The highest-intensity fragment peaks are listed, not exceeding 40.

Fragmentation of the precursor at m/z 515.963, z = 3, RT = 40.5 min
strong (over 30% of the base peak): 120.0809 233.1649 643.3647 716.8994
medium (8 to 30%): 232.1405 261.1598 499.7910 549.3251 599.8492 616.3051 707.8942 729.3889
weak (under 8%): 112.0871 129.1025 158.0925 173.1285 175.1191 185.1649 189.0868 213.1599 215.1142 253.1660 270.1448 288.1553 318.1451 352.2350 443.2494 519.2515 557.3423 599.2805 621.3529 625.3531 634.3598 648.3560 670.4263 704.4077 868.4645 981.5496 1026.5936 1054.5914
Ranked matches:
  IFSTVLRIPSAEGR, probability 99%
Modifications: none
Molecular formula: C69H116N20O20
Monoisotopic mass: 1544.8675 Da
Share of listed intensity explained: 90%
Backbone bonds with an ion: 11 of 13
Precursor neutral mass: 1544.867 Da
Residues the ladder does not order: S10-E12
Interpreted peaks: 112.0871 is Imm-R-NH3 | 120.0809 is Imm-F | 158.0925 is y1-NH3 | 175.1191 is y1 | 185.1649 is int(VL-CO) | 189.0868 is int(ST) | 213.1599 is int(VL) | 215.1142 is y2-NH3 | 232.1405 is y2 | 233.1649 is a2 | 261.1598 is b2 | 270.1448 is int(STV-H2O) | 288.1553 is int(STV) | 443.2494 is y8 2+ | 499.7910 is y9 2+ | 519.2515 is y5 | 549.3251 is y10 2+ | 599.2805 is y6-NH3 | 599.8492 is y11 2+ | 616.3051 is y6 | 634.3598 is y12-H2O 2+ | 643.3647 is y12 2+ | 707.8942 is y13-H2O 2+ | 716.8994 is y13 2+ | 729.3889 is y7 | 868.4645 is y8-NH3 | 981.5496 is y9-NH3

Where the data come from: Sample details: run type: standard. Fragmentation technique: HCD. Sample: chemically synthesised peptides.